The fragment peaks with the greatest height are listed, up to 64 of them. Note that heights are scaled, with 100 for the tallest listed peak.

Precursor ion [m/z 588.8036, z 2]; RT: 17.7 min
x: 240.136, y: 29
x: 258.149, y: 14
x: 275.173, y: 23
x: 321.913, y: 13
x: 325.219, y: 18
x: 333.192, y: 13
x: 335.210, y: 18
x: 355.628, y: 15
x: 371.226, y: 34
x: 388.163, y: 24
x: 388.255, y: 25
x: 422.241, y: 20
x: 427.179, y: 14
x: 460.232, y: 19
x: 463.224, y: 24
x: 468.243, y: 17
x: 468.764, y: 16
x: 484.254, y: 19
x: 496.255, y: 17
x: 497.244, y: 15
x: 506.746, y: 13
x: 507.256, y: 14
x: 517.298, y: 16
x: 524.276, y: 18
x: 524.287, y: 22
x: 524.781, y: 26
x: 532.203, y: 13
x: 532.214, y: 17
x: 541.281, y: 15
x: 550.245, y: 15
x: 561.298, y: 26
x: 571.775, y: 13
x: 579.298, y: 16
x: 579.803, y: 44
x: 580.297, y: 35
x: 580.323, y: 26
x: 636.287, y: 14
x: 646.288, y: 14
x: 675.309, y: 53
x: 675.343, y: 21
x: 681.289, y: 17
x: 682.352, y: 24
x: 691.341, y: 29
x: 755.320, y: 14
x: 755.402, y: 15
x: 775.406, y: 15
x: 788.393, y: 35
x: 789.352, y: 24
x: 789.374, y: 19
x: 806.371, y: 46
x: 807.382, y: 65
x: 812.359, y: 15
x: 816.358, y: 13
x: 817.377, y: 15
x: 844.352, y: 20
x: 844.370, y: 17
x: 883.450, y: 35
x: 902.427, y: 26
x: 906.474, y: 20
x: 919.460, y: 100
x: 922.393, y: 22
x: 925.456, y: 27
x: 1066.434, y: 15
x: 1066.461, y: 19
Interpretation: EKLDC[+71.0371]ELQK
P(correct): 0.99
Elemental formula: C49H85N13O18S
Error: +6.0 ppm
Explained intensity: 35%
Bonds covered: 7 of 8
Taxon: Homo sapiens
Measured neutral mass: 1175.593 Da
Order not shown by the fragments: Q8-K9
Ions assigned: y2 (275.173), y3 (388.255), y4 (517.298), y5 (691.341), y6 (806.371), y7 (919.460), y7++ (460.232), y8++ (524.276), b2 (258.149), b3 (371.226), b6 (789.352), b7 (902.427), b2-H2O (240.136), b4-H2O (468.243), b8-H2O++ (506.746), p-H2O++ (579.803), p-NH3++ (580.297)

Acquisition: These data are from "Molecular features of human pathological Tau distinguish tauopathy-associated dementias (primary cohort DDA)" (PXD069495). Species: Homo sapiens. The sample: material: cerebral cortex; clinical group: chronic traumatic encephalopathy; extract: sarkosyl-insoluble fraction. Digest: trypsin. Which instrument? timsTOF Pro.